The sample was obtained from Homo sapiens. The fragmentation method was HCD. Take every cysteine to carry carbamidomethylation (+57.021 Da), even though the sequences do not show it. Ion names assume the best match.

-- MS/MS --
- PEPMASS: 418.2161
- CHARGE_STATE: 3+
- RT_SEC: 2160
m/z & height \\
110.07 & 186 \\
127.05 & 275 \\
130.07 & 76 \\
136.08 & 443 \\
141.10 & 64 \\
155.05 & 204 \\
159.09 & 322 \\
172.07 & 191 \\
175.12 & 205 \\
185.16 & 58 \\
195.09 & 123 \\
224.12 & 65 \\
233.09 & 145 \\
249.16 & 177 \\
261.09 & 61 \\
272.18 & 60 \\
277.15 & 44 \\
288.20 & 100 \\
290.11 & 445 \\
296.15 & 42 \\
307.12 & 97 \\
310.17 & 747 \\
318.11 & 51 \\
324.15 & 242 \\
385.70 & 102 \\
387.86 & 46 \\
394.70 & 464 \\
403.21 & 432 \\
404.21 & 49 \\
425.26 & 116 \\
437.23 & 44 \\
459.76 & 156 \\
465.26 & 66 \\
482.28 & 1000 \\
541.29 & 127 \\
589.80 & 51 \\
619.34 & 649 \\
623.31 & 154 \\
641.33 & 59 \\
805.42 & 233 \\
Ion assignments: 110.07 [immonium H] | 136.08 [immonium Y] | 155.05 [b2-NH3] | 159.09 [immonium W] | 172.07 [b2] | 175.12 [y1] | 195.09 [internal HG] | 249.16 [internal YL-CO] | 277.15 [internal YL] | 288.20 [y2] | 296.15 [internal WH-CO] | 310.17 [y5²⁺] | 318.11 [b3-NH3] | 324.15 [internal WH] | 394.70 [y6-NH3²⁺] | 403.21 [y6²⁺] | 425.26 [y3] | 437.23 [internal LWH] | 459.76 [y7²⁺] | 465.26 [y4-NH3] | 482.28 [y4] | 541.29 [y8²⁺] | 589.80 [y9-NH3²⁺] | 619.34 [y5] | 805.42 [y6]
Rank 1: GNYLWHGHLR (almost certain, 99%)
PTMs: none
Monoisotopic mass: 1251.6261 Da
Error: +0.3 ppm
Explained intensity: 78%
Backbone bonds with an ion: 8 of 9
Protein match: Ribitol-5-phosphate transferase FKTN (FKTN, O75072)
Residues: 181-190
Species: Homo sapiens
Order not fixed by the main ion series: G1-N2